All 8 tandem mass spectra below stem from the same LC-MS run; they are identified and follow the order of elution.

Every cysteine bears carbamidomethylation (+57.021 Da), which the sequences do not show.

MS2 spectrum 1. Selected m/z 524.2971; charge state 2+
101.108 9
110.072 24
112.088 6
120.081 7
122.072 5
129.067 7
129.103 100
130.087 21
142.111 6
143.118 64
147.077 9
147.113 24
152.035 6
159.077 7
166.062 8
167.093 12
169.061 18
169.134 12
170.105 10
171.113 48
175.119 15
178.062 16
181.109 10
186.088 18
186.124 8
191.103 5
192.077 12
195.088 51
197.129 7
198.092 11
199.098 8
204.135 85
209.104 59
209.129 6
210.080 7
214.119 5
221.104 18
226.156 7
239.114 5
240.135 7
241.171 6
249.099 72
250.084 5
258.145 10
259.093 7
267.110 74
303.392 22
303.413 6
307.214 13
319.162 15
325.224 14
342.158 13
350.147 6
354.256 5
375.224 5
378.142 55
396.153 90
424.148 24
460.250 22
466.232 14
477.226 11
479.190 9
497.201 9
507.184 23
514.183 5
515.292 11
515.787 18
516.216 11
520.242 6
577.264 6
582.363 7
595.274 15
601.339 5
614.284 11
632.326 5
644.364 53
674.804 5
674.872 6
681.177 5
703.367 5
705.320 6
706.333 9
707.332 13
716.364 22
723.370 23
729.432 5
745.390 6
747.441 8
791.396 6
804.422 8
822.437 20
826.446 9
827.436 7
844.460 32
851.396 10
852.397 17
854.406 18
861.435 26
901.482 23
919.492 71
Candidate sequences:
- KPVKEFN(+0.98)GK (0.99)
Chemical formula: C48H78N12O14; Calculated mass: 1046.5760 Da; Mass error: +3.4 ppm; Cleavages seen: 8 of 8; Residues the ladder does not order: none
Annotation: 147.113 -> y1, 204.135 -> y2, 319.162 -> y3, 466.232 -> y4, 595.274 -> y5, 723.370 -> y6, 822.437 -> y7, 919.492 -> y8, 460.250 -> y8^2, 226.156 -> b2, 325.224 -> b3, 582.363 -> b5, 729.432 -> b6, 844.460 -> b7, 901.482 -> b8, 129.103 -> y1-18, 130.087 -> y1-17, 186.124 -> y2-18, 577.264 -> y5-18, 804.422 -> y7-18, 209.129 -> b2-17, 307.214 -> b3-18, 826.446 -> b7-18, 827.436 -> b7-17, 101.108 -> a1, 515.292 -> precursor-18^2, 515.787 -> precursor-17^2, 520.242 -> internal KEFN(+0.98), 601.339 -> internal PVKEF, 716.364 -> internal PVKEFN(+0.98), 120.081 -> immonium F

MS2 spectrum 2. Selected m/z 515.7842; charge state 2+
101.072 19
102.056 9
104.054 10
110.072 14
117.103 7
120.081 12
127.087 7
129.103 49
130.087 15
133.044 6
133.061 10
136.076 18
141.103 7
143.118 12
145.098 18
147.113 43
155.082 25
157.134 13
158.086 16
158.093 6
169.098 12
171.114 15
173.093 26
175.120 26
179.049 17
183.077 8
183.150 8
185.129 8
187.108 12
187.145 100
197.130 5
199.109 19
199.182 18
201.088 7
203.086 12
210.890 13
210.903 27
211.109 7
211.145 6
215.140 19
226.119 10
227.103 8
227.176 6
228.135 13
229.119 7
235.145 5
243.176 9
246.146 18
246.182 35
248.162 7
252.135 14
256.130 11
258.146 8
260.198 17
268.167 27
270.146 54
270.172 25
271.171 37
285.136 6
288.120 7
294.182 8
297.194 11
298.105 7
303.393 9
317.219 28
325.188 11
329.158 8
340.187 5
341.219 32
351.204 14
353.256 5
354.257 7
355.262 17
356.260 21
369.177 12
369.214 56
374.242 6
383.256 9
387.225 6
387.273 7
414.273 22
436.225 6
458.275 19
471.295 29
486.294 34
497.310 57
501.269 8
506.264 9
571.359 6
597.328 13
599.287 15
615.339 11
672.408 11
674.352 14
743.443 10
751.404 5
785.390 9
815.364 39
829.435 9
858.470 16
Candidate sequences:
- TADATLPVSR (0.90)
Chemical formula: C43H75N13O16; Calculated mass: 1029.5455 Da; Mass error: +8.1 ppm; Cleavages seen: 6 of 9; Source protein: AT02348p (UQCR-C2, Q9VV75); Organism: Drosophila melanogaster; Residues the ladder does not order: T1-A2, P7-S9
Annotation: 175.120 -> y1, 458.275 -> y4, 571.359 -> y5, 672.408 -> y6, 743.443 -> y7, 858.470 -> y8, 173.093 -> b2, 288.120 -> b3, 158.093 -> y1-17, 155.082 -> b2-18, 751.404 -> b8-18, 145.098 -> a2

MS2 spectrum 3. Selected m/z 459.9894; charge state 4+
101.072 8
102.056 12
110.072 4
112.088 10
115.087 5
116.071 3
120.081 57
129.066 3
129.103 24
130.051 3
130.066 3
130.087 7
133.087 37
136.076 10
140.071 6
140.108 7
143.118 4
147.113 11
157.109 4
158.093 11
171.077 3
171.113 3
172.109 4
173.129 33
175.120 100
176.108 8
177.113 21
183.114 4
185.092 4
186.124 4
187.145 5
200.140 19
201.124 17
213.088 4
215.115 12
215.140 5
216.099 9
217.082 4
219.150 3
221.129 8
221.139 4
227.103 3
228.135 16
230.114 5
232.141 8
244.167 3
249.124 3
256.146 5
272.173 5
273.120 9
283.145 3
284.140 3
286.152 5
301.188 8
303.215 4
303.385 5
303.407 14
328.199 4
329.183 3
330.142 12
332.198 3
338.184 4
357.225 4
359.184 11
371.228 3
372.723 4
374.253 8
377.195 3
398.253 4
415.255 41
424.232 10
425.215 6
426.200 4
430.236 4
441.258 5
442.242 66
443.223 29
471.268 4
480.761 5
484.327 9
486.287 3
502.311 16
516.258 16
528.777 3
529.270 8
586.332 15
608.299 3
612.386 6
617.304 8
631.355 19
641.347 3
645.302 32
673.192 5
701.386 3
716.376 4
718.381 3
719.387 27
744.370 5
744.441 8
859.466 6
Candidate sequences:
- ETFREVNTDLEQAKR as its M+1 isotope (0.99)
Chemical formula: C77H126N24O28; Calculated mass: 1834.9173 Da; Cleavages seen: 8 of 14; Source protein: Proline dehydrogenase 1, mitochondrial (slgA, Q04499); Organism: Drosophila melanogaster; Residues the ladder does not order: E1-N7
Annotation: 175.120 -> y1, 303.215 -> y2, 374.253 -> y3, 502.311 -> y4, 631.355 -> y5, 744.441 -> y6, 372.723 -> y6^2, 859.466 -> y7, 430.236 -> y7^2, 480.761 -> y8^2, 157.109 -> y1-18, 158.093 -> y1-17, 357.225 -> y3-17, 528.777 -> y9-18^2, 529.270 -> y9-17^2, 213.088 -> b2-18, 516.258 -> b4-18, 645.302 -> b5-18, 744.370 -> b6-18, 102.056 -> a1, 328.199 -> internal QAK, 101.072 -> immonium Q, 112.088 -> immonium R-17, 120.081 -> immonium F

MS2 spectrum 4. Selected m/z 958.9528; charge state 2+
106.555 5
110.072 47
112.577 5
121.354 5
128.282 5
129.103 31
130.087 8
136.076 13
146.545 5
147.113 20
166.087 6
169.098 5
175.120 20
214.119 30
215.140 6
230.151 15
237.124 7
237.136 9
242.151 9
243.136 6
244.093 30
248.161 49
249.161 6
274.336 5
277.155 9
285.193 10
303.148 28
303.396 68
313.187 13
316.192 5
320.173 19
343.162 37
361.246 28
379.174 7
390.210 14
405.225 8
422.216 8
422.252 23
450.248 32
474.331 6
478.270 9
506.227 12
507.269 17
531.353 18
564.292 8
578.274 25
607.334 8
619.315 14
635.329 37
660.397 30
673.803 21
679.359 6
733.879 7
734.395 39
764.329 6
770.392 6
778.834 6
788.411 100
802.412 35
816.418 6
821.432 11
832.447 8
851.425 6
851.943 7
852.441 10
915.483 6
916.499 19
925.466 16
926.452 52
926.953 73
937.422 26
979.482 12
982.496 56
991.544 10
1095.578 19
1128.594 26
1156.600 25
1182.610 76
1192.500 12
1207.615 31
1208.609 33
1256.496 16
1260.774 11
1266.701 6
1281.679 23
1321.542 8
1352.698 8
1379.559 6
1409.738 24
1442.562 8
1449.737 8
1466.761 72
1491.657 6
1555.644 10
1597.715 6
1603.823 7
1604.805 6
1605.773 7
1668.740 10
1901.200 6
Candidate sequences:
- YRPGYNADM(+15.99)GDEGLLTK as its M+1 isotope (0.99)
Chemical formula: C82H126N22O29S; Calculated mass: 1914.8782 Da; Cleavages seen: 9 of 16; Source protein: NADH dehydrogenase [ubiquinone] 1 alpha subcomplex subunit 10, mitochondrial (ND-42, P91929); Organism: Drosophila melanogaster; Residues the ladder does not order: Y1-R2, P3-D8, G10-D11
Annotation: 147.113 -> y1, 248.161 -> y2, 361.246 -> y3, 474.331 -> y4, 531.353 -> y5, 660.397 -> y6, 832.447 -> y8, 979.482 -> y9, 320.173 -> b2, 937.422 -> b8, 1256.496 -> b11, 1442.562 -> b13, 1555.644 -> b14, 1668.740 -> b15, 129.103 -> y1-18, 130.087 -> y1-17, 230.151 -> y2-18, 915.483 -> y9-64, 303.148 -> b2-17, 1192.500 -> b11-64, 1321.542 -> b12-64, 1491.657 -> b14-64, 926.452 -> precursor-64^2, 136.076 -> immonium Y, 926.953 -> precursor-64^2 isotope

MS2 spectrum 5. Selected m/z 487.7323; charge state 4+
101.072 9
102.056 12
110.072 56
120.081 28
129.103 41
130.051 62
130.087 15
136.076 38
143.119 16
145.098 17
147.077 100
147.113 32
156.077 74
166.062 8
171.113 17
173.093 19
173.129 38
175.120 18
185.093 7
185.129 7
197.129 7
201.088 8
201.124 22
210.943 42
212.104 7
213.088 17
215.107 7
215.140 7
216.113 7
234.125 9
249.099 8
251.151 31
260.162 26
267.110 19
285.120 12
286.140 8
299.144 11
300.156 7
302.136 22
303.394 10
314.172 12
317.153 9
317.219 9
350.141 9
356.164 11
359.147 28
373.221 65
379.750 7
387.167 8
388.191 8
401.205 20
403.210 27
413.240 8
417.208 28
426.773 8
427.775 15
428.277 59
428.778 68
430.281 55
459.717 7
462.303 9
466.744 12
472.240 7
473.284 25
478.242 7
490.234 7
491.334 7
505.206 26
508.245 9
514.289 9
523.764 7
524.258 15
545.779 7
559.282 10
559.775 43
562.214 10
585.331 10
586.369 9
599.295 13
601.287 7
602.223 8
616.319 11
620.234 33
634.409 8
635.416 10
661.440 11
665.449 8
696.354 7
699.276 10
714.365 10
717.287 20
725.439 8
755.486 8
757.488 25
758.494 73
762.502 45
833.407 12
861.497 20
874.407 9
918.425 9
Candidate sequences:
- SLFHNPHVN(+0.98)ALPDGYEH (0.95)
Chemical formula: C88H122N24O27; Calculated mass: 1946.8911 Da; Mass error: +4.6 ppm; Cleavages seen: 12 of 16; Source protein: Levy, isoform A (levy, Q9W1N3); Organism: Drosophila melanogaster; Residues the ladder does not order: S1-L2, F3-N5, G14-Y15
Annotation: 156.077 -> y1, 285.120 -> y2, 505.206 -> y4, 620.234 -> y5, 717.287 -> y6, 359.147 -> y6^2, 874.407 -> y15^2, 201.124 -> b2, 599.295 -> b5, 300.156 -> b5^2, 696.354 -> b6, 833.407 -> b7, 417.208 -> b7^2, 466.744 -> b8^2, 524.258 -> b9^2, 559.775 -> b10^2, 616.319 -> b11^2, 267.110 -> y2-18, 602.223 -> y5-18, 699.276 -> y6-18, 350.141 -> y6-18^2, 234.125 -> b4-18^2, 173.129 -> a2, 286.140 -> internal VN(+0.98)A, 562.214 -> internal PDGYE, 102.056 -> immonium E, 110.072 -> immonium H, 120.081 -> immonium F, 136.076 -> immonium Y

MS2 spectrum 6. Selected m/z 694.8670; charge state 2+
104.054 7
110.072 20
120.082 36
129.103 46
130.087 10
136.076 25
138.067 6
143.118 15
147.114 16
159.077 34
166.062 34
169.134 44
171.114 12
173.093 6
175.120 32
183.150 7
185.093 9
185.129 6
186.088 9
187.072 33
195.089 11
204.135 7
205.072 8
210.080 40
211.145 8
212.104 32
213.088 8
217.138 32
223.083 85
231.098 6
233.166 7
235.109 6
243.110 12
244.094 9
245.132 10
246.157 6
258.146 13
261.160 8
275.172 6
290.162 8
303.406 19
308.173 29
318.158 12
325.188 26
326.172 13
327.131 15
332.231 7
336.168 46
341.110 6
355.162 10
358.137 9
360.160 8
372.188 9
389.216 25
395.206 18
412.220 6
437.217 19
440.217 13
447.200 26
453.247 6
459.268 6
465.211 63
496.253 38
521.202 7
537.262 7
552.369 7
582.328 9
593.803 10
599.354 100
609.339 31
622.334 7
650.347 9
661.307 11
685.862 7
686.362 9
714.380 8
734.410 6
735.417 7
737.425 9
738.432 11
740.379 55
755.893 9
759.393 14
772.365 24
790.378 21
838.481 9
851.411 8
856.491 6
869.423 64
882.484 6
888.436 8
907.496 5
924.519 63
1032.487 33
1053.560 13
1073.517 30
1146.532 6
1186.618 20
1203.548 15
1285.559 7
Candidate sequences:
- (+27.99)-HGLEPLDPINQK (0.90)
Chemical formula: C61H97N17O20; Calculated mass: 1387.7096 Da; Mass error: +7.1 ppm; Cleavages seen: 9 of 11; Source protein: GrpE protein homolog, mitochondrial (Roe1, P48604); Organism: Drosophila melanogaster; Residues the ladder does not order: P5-L6, P8-I9
Annotation: 147.114 -> y1, 275.172 -> y2, 389.216 -> y3, 599.354 -> y5, 714.380 -> y6, 924.519 -> y8, 1053.560 -> y9, 166.062 -> b1, 223.083 -> b2, 336.168 -> b3, 465.211 -> b4, 790.378 -> b7, 129.103 -> y1-18, 130.087 -> y1-17, 258.146 -> y2-17, 372.188 -> y3-17, 582.328 -> y5-17, 907.496 -> y8-17, 205.072 -> b2-18, 318.158 -> b3-18, 447.200 -> b4-18, 772.365 -> b7-18, 869.423 -> b8-18, 138.067 -> a1, 195.089 -> a2, 308.173 -> a3, 437.217 -> a4, 685.862 -> precursor-18^2, 143.118 -> internal GL-28, 171.114 -> internal GL, 183.150 -> internal PL-28, 185.093 -> internal DP-28, 211.145 -> internal PL, 213.088 -> internal DP, 243.110 -> internal NQ, 325.188 -> internal PIN, 326.172 -> internal PLD, 440.217 -> internal DPIN, 453.247 -> internal PINQ, 110.072 -> immonium H, 686.362 -> precursor-18^2 isotope

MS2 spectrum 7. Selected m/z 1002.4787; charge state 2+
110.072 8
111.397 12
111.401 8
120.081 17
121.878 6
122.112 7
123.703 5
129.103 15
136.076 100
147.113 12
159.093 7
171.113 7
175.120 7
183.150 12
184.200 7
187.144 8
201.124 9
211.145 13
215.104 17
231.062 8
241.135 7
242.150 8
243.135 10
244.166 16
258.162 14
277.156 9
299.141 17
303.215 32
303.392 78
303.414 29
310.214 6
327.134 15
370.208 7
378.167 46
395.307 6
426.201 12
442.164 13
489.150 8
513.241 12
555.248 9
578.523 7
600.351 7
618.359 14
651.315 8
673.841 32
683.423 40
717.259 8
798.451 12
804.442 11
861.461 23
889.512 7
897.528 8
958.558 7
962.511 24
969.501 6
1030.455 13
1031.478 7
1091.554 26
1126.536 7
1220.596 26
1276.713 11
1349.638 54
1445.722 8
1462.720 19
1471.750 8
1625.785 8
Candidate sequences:
- VDYYLEEETGWSLDRK as its M+1 isotope (0.99)
Chemical formula: C90H131N21O31; Calculated mass: 2001.9320 Da; Cleavages seen: 12 of 15; Source protein: alanine transaminase (Alat, Q9VYD9); Organism: Drosophila melanogaster; Residues the ladder does not order: V1-D2, S12-D14
Annotation: 147.113 -> y1, 303.215 -> y2, 618.359 -> y5, 804.442 -> y6, 861.461 -> y7, 962.511 -> y8, 1091.554 -> y9, 1220.596 -> y10, 1349.638 -> y11, 1462.720 -> y12, 1625.785 -> y13, 215.104 -> b2, 378.167 -> b3, 129.103 -> y1-18, 600.351 -> y5-18, 201.124 -> internal SL, 243.135 -> internal LE, 277.156 -> internal YL, 299.141 -> internal YY-28, 327.134 -> internal YY, 442.164 -> internal DYY, 555.248 -> internal DYYL, 136.076 -> immonium Y, 159.093 -> immonium W

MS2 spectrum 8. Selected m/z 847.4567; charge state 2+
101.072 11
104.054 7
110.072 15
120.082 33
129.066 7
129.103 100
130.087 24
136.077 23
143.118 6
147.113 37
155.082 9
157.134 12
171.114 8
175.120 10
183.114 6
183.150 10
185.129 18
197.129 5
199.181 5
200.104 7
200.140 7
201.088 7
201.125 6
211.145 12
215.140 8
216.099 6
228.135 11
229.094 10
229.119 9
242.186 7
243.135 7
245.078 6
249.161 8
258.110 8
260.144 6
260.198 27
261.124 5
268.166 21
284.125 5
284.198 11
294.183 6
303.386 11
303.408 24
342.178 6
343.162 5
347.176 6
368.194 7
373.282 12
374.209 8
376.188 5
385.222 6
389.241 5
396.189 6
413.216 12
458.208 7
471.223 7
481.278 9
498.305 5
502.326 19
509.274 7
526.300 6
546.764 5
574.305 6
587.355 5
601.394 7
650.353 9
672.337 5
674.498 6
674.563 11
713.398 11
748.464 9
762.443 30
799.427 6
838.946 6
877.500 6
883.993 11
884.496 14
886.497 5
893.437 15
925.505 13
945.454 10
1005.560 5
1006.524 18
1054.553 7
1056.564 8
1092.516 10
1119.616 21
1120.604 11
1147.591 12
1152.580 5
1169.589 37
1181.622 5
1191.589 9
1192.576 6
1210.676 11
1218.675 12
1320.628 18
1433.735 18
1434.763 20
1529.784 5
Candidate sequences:
- KMSQVNQEFVELIK as its M+1 isotope (0.99)
Chemical formula: C75H125N19O23S; Calculated mass: 1691.8916 Da; Cleavages seen: 12 of 13; Source protein: Probable cytochrome P450 12a5, mitochondrial (Cyp12a5, Q9VE01); Organism: Drosophila melanogaster; Residues the ladder does not order: K1-M2
Annotation: 147.113 -> y1, 260.198 -> y2, 373.282 -> y3, 502.326 -> y4, 601.394 -> y5, 748.464 -> y6, 877.500 -> y7, 1005.560 -> y8, 1119.616 -> y9, 1218.675 -> y10, 260.144 -> b2, 347.176 -> b3, 574.305 -> b5, 945.454 -> b8, 1092.516 -> b9, 546.764 -> b9^2, 1191.589 -> b10, 1320.628 -> b11, 129.103 -> y1-18, 130.087 -> y1-17, 242.186 -> y2-18, 458.208 -> b4-17, 1529.784 -> b13-17, 342.178 -> internal QVN, 376.188 -> internal EFV, 471.223 -> internal VNQE, 101.072 -> immonium Q, 104.054 -> immonium M, 120.082 -> immonium F

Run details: Sample species: Drosophila melanogaster. Peptides were produced with trypsin as the protease. Ion dissociation was performed by HCD.